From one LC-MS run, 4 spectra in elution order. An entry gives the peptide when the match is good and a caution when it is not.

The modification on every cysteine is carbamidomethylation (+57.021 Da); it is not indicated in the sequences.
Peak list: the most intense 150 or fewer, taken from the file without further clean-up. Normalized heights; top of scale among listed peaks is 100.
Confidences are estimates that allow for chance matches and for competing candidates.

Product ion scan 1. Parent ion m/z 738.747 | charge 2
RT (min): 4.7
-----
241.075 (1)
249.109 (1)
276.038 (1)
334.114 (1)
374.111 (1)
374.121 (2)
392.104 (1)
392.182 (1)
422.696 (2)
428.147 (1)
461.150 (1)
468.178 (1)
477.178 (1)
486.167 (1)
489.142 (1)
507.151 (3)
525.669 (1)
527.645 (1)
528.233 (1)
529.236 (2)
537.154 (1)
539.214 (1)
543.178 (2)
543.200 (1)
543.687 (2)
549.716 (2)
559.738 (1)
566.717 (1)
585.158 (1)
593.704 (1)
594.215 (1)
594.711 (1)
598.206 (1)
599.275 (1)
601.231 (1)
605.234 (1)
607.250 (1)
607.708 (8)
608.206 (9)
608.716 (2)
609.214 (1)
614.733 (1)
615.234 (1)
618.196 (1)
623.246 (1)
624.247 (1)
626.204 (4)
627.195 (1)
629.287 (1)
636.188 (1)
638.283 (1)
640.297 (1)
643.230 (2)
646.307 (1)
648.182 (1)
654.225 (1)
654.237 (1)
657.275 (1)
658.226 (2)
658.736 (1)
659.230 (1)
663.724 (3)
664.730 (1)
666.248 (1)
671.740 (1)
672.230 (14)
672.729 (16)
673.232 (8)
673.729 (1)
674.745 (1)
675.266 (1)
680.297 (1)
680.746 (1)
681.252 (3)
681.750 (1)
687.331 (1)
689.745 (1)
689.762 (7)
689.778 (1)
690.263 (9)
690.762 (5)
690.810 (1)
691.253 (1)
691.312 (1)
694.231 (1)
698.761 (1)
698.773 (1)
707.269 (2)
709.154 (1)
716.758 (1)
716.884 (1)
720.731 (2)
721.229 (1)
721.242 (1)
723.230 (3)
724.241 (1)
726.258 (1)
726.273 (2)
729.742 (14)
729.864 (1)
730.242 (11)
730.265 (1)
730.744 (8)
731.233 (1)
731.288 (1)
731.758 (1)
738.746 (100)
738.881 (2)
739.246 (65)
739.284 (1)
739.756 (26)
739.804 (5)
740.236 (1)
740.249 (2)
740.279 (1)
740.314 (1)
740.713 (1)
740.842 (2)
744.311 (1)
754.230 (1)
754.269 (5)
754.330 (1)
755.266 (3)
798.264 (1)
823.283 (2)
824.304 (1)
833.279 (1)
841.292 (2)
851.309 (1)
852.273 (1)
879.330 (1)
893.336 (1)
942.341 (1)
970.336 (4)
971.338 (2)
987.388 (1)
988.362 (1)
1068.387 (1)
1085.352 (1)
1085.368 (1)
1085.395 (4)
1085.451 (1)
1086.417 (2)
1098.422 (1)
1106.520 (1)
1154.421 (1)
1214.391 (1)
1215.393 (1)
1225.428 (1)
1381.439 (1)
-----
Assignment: HSS[Phospho]PHQSEDEED
ID confidence: 65%
Runners-up: HS[Phospho]SPHQSEDEED (30%)
Annotation (top candidate):
738.746	parent²⁺
739.246	parent²⁺ M+1
672.729	b11²⁺ M+1
729.742	parent-H2O²⁺
672.230	b11²⁺
730.242	parent-H2O²⁺ M+1
608.206	b5-H2O
690.263	parent-H3PO4²⁺ M+1
607.708	b10²⁺
730.744	parent-H2O²⁺ M+2
673.232	b11²⁺ M+2
689.762	parent-H3PO4²⁺
754.269	b6
690.762	parent-H3PO4²⁺ M+2
626.204	b5
970.336	b8
1085.395	y9
507.151	y4
663.724	b11-NH3²⁺
723.230	y6
755.266	b6 M+1
543.178	b9²⁺
841.292	b7
971.338	b8 M+1
823.283	b7-H2O
374.121	y3-H2O
598.206	a5
461.150	a4
942.341	a8
988.362	y8
987.388	b9-H3PO4
673.729	b11²⁺ M+3
486.167	y8-NH3²⁺
528.233	b5-H3PO4
623.246	b11-H3PO4²⁺
543.200	y9²⁺
636.188	y5
833.279	y7-H2O
609.214	b5-H2O M+1
1215.393	b10 M+1
489.142	b4
1085.368	b9
1214.391	b10
1154.421	y10-H3PO4
1068.387	y9-NH3
618.196	y5-H2O

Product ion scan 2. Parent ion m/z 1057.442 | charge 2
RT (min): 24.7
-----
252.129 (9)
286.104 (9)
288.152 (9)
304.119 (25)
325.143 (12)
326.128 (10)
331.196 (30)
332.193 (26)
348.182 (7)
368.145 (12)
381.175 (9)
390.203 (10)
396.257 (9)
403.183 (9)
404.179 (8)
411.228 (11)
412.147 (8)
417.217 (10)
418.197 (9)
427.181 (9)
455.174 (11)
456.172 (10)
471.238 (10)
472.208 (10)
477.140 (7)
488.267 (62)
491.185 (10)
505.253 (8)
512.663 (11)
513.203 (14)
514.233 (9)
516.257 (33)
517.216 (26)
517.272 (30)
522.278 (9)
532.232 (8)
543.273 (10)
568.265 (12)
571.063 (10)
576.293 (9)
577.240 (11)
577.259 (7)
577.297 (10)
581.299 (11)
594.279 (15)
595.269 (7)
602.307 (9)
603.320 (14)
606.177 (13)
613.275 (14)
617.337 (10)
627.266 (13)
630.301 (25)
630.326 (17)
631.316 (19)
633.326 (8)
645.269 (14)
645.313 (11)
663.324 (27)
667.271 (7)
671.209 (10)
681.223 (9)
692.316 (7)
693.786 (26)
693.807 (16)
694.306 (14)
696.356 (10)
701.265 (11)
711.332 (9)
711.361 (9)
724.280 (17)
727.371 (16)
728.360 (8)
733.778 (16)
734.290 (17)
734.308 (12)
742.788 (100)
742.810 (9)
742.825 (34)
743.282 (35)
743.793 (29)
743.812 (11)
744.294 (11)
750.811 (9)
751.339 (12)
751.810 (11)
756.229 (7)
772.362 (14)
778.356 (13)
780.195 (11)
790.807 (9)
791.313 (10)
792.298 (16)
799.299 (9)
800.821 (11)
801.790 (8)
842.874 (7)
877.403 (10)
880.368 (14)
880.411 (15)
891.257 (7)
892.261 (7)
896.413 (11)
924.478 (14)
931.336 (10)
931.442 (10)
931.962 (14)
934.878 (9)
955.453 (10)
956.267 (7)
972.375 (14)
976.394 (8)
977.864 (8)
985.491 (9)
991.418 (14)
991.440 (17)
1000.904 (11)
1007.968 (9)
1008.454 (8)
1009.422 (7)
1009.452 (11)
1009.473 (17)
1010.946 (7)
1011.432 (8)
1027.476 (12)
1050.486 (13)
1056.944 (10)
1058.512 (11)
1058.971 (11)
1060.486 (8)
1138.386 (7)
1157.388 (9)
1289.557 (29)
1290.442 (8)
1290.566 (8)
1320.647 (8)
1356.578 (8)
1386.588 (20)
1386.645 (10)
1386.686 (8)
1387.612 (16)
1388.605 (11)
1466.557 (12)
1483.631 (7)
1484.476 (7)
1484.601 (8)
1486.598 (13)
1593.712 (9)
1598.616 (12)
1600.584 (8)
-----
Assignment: ISSEVNPPS[Phospho]DETDSSSAPSK
ID confidence: 75%
Runners-up: ISSEVNPPSDET[Phospho]DSSSAPSK (20%)
Annotation (top candidate):
742.788	y14²⁺
488.267	a5
516.257	b5
331.196	y3
1289.557	y13-H3PO4
663.324	y7
630.301	b6
1386.588	y14-H3PO4
734.290	y14-NH3²⁺
733.778	y14-H2O²⁺
693.807	y14-H3PO4²⁺
727.371	b7
613.275	b6-NH3
645.269	y13-H3PO4²⁺
991.418	b9
694.306	y14-H3PO4²⁺ M+1
778.356	y8
606.177	int PPS[Phospho]DE
1466.557	y14-H2O
1598.616	y15
645.313	y7-H2O
1000.904	y19²⁺
791.313	y15-H2O²⁺ M+1
288.152	b3
750.811	y15-H3PO4²⁺
790.807	y15-H2O²⁺
602.307	a6
403.183	int SSEV
576.293	y6
1290.566	y13-H3PO4 M+1
1008.454	y10
1290.442	y12

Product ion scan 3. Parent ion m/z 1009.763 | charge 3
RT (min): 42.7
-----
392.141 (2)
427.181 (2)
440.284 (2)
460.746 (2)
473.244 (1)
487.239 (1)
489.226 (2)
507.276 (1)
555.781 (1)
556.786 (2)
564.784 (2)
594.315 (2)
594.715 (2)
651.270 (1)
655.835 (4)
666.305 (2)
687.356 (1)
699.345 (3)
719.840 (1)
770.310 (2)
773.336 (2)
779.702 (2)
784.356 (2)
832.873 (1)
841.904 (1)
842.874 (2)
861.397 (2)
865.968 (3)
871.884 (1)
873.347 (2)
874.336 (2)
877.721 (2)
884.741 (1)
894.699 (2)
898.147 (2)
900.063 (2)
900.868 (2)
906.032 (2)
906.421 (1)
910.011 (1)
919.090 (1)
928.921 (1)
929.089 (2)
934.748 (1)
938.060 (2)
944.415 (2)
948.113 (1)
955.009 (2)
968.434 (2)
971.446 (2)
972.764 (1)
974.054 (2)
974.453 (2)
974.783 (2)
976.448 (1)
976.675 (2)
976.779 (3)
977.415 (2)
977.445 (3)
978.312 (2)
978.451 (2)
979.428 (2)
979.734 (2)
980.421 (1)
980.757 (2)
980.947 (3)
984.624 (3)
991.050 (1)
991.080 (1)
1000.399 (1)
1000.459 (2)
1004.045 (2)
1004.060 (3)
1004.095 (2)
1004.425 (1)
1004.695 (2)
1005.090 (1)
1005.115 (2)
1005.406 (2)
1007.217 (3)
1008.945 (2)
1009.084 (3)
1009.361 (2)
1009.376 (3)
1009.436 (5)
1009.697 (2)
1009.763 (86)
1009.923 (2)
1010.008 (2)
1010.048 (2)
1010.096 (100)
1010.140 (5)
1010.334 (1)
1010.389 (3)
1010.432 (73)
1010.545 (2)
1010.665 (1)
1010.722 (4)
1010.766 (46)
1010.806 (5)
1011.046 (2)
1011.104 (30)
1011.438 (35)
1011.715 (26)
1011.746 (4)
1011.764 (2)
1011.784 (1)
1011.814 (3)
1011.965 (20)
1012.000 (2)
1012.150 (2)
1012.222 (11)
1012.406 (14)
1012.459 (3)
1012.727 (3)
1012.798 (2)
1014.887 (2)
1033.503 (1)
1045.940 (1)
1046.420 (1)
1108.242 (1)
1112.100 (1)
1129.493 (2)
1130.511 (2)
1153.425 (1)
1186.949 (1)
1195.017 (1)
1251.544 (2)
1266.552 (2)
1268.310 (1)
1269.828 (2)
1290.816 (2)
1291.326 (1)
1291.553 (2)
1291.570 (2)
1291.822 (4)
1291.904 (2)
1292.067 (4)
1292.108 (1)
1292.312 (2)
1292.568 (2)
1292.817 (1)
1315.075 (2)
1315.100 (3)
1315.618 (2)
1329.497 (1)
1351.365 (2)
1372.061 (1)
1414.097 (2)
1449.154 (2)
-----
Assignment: AELHDELEKEPFEDGFANGEEST[Phospho]PTR
ID confidence: 15%
Runners-up: AELHDELEKEPFEDGFANGEES[Phospho]TPTR (10%)
Annotation (top candidate):
1009.763	parent³⁺
1004.095	parent-NH3³⁺
1414.097	y24²⁺
770.310	y6
861.397	b15-H2O²⁺
979.428	b17²⁺
784.356	b13²⁺
1129.493	b20²⁺
832.873	b14-H2O²⁺
719.840	b12²⁺
1045.940	y18²⁺
1004.425	parent-NH3³⁺ M+1

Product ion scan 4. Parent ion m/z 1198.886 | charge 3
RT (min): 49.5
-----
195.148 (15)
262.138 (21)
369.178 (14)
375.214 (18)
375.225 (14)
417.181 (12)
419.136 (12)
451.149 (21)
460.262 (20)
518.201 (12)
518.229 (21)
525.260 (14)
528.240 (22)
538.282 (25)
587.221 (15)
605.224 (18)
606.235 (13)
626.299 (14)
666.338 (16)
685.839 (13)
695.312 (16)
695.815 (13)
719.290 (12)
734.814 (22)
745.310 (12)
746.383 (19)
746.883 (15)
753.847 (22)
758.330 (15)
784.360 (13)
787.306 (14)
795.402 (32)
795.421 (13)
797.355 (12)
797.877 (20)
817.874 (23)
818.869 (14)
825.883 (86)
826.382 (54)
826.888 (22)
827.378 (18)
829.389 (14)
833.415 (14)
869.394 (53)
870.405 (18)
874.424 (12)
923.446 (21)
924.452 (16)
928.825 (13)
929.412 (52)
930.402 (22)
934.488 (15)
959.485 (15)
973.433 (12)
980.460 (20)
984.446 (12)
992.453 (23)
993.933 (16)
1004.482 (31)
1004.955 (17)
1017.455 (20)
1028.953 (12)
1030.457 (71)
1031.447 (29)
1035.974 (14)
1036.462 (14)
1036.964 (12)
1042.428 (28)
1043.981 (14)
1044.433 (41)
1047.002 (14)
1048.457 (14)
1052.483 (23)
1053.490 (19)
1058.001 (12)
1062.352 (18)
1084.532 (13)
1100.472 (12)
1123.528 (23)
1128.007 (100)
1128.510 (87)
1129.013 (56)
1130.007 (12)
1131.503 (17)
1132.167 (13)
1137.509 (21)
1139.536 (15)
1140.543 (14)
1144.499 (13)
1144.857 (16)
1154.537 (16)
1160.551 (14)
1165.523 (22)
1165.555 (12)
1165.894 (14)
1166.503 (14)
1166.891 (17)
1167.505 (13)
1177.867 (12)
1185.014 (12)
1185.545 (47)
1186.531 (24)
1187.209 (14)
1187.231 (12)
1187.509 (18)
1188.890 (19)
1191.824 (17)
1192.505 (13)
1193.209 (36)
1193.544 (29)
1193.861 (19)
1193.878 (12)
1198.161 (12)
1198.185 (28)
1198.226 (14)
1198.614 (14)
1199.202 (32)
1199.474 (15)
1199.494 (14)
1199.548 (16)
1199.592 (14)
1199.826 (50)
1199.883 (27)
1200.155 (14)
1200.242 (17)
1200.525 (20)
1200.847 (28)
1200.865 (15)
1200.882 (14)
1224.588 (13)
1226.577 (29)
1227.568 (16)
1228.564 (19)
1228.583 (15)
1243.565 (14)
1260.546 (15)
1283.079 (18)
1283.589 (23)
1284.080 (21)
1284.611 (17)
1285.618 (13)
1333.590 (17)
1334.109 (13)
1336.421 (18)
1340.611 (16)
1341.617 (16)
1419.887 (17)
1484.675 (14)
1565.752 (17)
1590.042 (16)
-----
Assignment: SVPS[Phospho]PGPLNTPVNPSSVM[Oxidation]SPAGSSQAEEQQYLDK
ID confidence: 80%
Runners-up: S[Phospho]VPSPGPLNTPVNPSSVM[Oxidation]SPAGSSQAEEQQYLDK (15%)
Annotation (top candidate):
1128.007	y21²⁺
1128.510	y21²⁺ M+1
825.883	y15²⁺
1030.457	b10
1129.013	y21²⁺ M+2
826.382	y15²⁺ M+1
869.394	y16²⁺
929.412	b9
1193.209	parent-NH3³⁺
1226.577	b12
1193.544	parent-NH3³⁺ M+1
538.282	y4
1052.483	y8
1123.528	y9
1283.589	y24²⁺ M+1
992.453	y18²⁺
528.240	int PAGSSQ
826.888	y15²⁺ M+2
262.138	y2
923.446	y7
1284.080	y24²⁺ M+2
451.149	b4
518.229	y8-NH3²⁺
1053.490	y8 M+1
605.224	b6
1283.079	y24²⁺
1333.590	y25²⁺
1340.611	b13
1341.617	b13 M+1
666.338	y5
924.452	y7 M+1
587.221	b6-H2O
375.225	y3
626.299	y10²⁺
1035.974	y19²⁺
1185.014	y22²⁺
1193.878	parent-NH3³⁺ M+2
797.355	b8-H2O

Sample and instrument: Species sampled: Homo sapiens. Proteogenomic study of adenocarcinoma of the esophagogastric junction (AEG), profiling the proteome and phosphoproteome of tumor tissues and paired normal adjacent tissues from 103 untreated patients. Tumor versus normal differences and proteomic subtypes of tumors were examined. Proteins were proteolysed with trypsin. The measurements were made on autoflex.